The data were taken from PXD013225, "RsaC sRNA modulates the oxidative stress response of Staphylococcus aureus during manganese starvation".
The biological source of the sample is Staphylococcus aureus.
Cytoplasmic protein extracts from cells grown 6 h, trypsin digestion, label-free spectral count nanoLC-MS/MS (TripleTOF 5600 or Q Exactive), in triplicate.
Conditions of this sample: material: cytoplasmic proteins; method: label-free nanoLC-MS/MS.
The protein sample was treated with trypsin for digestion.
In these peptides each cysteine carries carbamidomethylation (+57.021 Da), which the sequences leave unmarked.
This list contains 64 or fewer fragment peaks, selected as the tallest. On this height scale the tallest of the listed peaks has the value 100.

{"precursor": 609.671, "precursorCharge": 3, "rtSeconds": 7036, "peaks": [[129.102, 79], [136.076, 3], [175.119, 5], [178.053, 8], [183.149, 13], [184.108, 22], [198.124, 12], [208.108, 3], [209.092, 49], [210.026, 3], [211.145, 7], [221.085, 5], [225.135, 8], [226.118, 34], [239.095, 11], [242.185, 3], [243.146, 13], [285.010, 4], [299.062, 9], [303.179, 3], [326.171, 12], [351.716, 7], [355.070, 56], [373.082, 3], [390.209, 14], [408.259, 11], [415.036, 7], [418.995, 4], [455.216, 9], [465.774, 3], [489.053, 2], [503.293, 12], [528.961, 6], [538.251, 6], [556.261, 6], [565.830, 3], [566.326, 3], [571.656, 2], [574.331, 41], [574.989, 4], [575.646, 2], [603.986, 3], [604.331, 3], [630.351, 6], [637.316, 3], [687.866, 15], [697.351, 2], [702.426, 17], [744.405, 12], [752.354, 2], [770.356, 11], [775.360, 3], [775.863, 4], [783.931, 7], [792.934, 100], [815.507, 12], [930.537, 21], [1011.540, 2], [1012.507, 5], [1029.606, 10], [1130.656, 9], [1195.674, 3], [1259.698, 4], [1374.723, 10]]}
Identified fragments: 175.119 = y1, 303.179 = y2, 390.209 = y3, 503.293 = y4, 574.331 = y5, 702.426 = y6, 351.716 = y6++, 815.507 = y7, 408.259 = y7++, 930.537 = y8, 465.774 = y8++, 1029.606 = y9, 1130.656 = y10, 565.830 = y10++, 1259.698 = y11, 630.351 = y11++, 1374.723 = y12, 687.866 = y12++, 744.405 = y13++, 792.934 = y14++, 528.961 = y14+++, 571.656 = y15+++, 243.146 = b2, 697.351 = b6, 783.931 = y14-H2O++, 225.135 = b2-H2O, 226.118 = b2-NH3, 183.149 = PL-CO internal, 211.145 = PL internal, 242.185 = LK internal, 326.171 = PLD internal, 455.216 = PLDE internal, 556.261 = PLDET internal
Ranked matches:
1. NKPLDETVDLKAISQR, probability 99%
Share of listed intensity explained: 57%
Bonds covered: 15 of 15
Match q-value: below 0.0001
Measured neutral mass: 1825.991 Da
Order not fixed by the main ion series: none